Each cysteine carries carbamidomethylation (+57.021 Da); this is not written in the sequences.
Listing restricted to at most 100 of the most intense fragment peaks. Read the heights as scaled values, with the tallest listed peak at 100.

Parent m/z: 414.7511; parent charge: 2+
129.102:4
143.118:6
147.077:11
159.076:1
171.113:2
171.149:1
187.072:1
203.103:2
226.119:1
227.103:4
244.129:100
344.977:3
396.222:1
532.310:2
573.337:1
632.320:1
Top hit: GVVVNNVK
Estimated confidence: 60%
Neutral mass: 827.488 Da
Annotation: 129.10 is a(2)+ | 573.34 is y(5)+

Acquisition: The peptides come from proteins digested with trypsin. Instrument: Orbitrap Exploris 240 (fragmentation by HCD).